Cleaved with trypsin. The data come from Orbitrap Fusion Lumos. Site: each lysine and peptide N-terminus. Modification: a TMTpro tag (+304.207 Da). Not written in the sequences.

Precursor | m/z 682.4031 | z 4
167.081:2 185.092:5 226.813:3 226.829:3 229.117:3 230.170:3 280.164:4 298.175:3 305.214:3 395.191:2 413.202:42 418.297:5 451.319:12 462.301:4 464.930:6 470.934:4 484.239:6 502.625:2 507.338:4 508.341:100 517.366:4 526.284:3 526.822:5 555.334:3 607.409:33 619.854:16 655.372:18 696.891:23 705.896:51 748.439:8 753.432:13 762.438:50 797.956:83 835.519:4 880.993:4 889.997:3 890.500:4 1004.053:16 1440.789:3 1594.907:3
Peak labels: y1 +K = 451.319; y2 +G = 508.341; y3 +V = 607.409; y5 +DL = 835.519; b2²⁺ +WK = 462.301; b3²⁺ +E = 526.822; b4²⁺ +G = 555.334; b5²⁺ +E = 619.854; b6²⁺ +A = 655.372; b7²⁺ +T = 705.896; b8²⁺ +L = 762.438; b9 +A = 1594.907; b9²⁺ = 797.956; b11²⁺ +PS = 889.997; b13²⁺ +LD = 1004.053; b7-H2O²⁺ = 696.891; b8-H2O²⁺ = 753.432; b11-H2O²⁺ = 880.993; internal-PS-H2O = 167.081; internal-PS = 185.092; internal-LD = 229.117; internal-PSL-H2O = 280.164; internal-PSL = 298.175; internal-PSLD = 413.202; internal-PSLDL = 526.284; whole tag = 305.214; b11²⁺ M+1 = 890.500
Proposed sequence: WKEGEATLAPSLDLVGK [0.99]
Modifications: only the fixed ones | Elemental formula: C106[13C]21H207N23[15N]6O35 | Mass error: -0.1 ppm | Explained intensity: 90% | Cleavages seen: 14 of 16 | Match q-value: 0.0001 | Observed mass: 2725.583 Da